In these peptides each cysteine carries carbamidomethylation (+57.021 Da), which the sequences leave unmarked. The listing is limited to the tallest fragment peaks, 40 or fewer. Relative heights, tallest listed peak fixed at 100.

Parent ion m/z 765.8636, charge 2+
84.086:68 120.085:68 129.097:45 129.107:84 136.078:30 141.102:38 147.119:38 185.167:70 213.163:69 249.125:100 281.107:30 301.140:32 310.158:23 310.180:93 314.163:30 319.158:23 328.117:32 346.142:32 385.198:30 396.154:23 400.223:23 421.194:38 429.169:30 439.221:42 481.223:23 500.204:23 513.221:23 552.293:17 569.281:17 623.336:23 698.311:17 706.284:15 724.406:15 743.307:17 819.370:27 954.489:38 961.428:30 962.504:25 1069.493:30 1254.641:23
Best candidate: FEGKDETTALEYK (99%)
Monoisotopic mass: 1529.7250 Da; Mass error: -8.0 ppm; Share of listed intensity explained: 31%; Bonds covered: 7 of 12; Order not shown by the fragments: F1-E2, G3-K4, E6-T8, Y12-K13
Peak identities: 310.18 y2 +YK, 439.22 y3 +E, 552.29 y4 +L, 623.34 y5 +A, 954.49 y8 +ETT, 1069.49 y9 +D, 1254.64 y11 +GK, 961.43 b9-H2O, 481.22 b9-H2O++, 249.13 a2, 136.08 imm Y

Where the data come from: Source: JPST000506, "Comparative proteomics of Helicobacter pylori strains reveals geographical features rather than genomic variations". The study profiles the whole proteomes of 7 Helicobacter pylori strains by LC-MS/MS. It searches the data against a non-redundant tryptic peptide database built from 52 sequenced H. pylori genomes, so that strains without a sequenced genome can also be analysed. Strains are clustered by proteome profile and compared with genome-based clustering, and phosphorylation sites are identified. Conditions of this sample: organism: Helicobacter pylori. The sample was digested using trypsin.